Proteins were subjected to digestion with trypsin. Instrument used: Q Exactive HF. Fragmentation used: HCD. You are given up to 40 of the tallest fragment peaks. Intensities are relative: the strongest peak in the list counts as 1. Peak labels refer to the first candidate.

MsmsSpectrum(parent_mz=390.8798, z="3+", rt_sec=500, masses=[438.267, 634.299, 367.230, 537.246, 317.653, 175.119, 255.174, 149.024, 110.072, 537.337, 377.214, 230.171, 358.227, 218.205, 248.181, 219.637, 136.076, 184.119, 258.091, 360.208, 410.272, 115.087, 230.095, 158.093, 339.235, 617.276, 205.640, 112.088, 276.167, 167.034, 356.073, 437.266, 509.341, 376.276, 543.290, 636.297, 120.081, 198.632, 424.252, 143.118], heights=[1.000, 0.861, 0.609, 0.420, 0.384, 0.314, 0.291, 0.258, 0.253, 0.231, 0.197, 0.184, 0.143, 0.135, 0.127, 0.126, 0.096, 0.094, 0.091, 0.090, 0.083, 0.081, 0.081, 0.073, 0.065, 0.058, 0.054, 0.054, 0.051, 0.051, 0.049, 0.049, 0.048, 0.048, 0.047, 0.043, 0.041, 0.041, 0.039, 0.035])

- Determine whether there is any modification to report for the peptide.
  Yes. Modification entry: a TMT 6/10/11-plex tag on the N-terminus and carbamidomethylation on C5.

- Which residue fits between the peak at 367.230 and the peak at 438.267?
  The separation is 71.037, consistent with alanine (A) at residue mass 71.037.

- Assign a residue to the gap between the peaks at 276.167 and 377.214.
  Gap 101.047: threonine (T), residue mass 101.048.

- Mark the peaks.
  175.119	y1
276.167	y2
377.214	y3
537.246	y4
634.299	y5
317.653	y5++
367.230	b1
184.119	b1++
438.267	b2
219.637	b2++
537.337	b3
158.093	y1-NH3
617.276	y5-NH3
339.235	a1
410.272	a2
509.341	a3
230.095	internal-PC(cam)-CO
258.091	internal-PC(cam)
110.072	immonium H
112.088	immonium R-NH3
230.171	whole tag

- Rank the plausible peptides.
  1. (tmt)-HAVPC(cam)TTR (confidence 99%)

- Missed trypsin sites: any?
  No.

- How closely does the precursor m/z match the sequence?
  Error -0.2 ppm vs. calculated m/z 390.8799.